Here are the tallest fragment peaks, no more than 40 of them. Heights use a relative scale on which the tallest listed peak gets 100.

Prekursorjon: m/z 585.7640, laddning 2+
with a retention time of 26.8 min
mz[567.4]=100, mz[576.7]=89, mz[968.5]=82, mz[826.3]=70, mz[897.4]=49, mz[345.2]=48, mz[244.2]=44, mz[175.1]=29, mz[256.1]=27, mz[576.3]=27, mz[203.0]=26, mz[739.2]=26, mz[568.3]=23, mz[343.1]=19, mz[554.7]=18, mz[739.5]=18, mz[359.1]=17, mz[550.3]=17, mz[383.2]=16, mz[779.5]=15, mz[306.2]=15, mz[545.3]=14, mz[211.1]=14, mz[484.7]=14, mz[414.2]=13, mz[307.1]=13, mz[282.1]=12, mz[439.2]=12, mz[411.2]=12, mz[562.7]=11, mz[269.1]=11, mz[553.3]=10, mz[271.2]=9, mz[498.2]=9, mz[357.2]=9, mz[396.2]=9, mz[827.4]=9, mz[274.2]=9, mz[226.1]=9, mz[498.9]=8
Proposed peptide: TTAASGDFDTGK
Conf.: very likely, 90%
Mods: none
Calculated mass: 1169.5200 Da
Error: -5.6 ppm
Share of listed intensity explained: 64%
Cleavages seen: 5 of 11
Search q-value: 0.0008
From protein: Myosin motor domain-containing protein (AB1Y20_005884, A0AB34J321)
Position in protein: 856-867
Observed mass: 1169.513 Da
Peak annotations:
mz[567.4]=100 y5, mz[576.7]=89 parent-H2O++, mz[968.5]=82 y10, mz[826.3]=70 y8, mz[897.4]=49 y9, mz[345.2]=48 b4, mz[244.2]=44 none, mz[175.1]=29 a2, mz[256.1]=27 b3-H2O, mz[576.3]=27 none, mz[203.0]=26 b2, mz[739.2]=26 y7, mz[568.3]=23 y5 isotope, mz[343.1]=19 none, mz[554.7]=18 none, mz[739.5]=18 none, mz[359.1]=17 none, mz[550.3]=17 y5-NH3, mz[383.2]=16 none, mz[779.5]=15 none, mz[306.2]=15 none, mz[545.3]=14 none, mz[211.1]=14 none, mz[484.7]=14 y10++, mz[414.2]=13 b5-H2O, mz[307.1]=13 none, mz[282.1]=12 none, mz[439.2]=12 none, mz[411.2]=12 none, mz[562.7]=11 none, mz[269.1]=11 none, mz[553.3]=10 none, mz[271.2]=9 none, mz[498.2]=9 none, mz[357.2]=9 none, mz[396.2]=9 none, mz[827.4]=9 y8 isotope, mz[274.2]=9 b3, mz[226.1]=9 none, mz[498.9]=8 none

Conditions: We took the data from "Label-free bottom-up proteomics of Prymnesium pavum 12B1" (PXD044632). Organism of origin: Prymnesium parvum. Sample details: strain: 12B1; material: lyophilized cell pellet; extract: tryptic peptides (urea/SDS lysate). The digest was prepared with trypsin. Precursors were fragmented using CID; instrument: Orbitrap Fusion. Fragment tolerance: 0.5 m/z.